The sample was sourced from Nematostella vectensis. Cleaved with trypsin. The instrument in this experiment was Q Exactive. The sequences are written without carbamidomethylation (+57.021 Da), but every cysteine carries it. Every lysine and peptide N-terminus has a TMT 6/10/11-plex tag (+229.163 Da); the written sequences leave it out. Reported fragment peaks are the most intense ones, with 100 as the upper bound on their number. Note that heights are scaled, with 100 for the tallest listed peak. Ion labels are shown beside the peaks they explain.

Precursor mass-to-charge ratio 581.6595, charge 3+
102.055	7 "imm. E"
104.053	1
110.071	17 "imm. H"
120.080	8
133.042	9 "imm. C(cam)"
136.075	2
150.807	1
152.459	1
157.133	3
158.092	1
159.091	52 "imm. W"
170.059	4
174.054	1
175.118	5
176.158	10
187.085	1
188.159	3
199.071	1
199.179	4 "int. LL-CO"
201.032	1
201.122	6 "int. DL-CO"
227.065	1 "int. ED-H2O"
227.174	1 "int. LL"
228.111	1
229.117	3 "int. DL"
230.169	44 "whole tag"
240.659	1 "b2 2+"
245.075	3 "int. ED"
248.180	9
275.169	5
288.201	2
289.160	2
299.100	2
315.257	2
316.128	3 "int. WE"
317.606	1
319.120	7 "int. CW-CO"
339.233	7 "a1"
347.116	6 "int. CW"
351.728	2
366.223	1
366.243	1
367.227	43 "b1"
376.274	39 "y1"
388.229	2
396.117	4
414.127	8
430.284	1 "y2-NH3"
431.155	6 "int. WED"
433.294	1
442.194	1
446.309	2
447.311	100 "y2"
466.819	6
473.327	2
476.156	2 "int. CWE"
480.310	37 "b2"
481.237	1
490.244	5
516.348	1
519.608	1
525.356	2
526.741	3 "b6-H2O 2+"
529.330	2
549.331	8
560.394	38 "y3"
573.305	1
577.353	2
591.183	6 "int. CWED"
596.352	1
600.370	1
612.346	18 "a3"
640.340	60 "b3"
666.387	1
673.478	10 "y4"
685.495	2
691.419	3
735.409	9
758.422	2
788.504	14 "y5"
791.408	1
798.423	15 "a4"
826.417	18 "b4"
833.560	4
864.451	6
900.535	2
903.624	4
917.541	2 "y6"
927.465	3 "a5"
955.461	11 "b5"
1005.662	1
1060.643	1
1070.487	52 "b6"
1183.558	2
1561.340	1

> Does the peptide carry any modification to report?
No, none to report.

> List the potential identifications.
* HICWEDLLAK (high)

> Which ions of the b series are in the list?
b1, b2, b3, b4, b5 and b6.